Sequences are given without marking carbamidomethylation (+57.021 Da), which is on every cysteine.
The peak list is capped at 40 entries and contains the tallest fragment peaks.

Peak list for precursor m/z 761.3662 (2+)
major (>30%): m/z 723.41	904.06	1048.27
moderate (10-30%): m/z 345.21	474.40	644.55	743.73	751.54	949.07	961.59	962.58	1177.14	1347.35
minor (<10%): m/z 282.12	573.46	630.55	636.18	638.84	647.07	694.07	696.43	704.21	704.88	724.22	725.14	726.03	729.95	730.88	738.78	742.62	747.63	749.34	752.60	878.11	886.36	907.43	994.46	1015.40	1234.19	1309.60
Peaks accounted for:
1048.27 → b9
1177.14 → b10
1347.35 → b12
474.40 → y4
345.21 → y3
949.07 → b8
878.11 → b7
636.18 → b5
1234.19 → b11
749.34 → b6
1015.40 → y9
886.36 → y8
Ranked matches:
- [Acetyl]-MDFAELEAVEGLR	99%
Modifications: acetylation on the N-terminus
Mass error: -0.2 ppm
Matched intensity: 33%
Bonds covered: 9 of 12
Order not shown by the fragments: M1-A4

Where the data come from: Source species: Oryza sativa. The enzyme used for digestion was trypsin. Spectra were acquired on LTQ Orbitrap. Fragment tolerance: 0.5 m/z.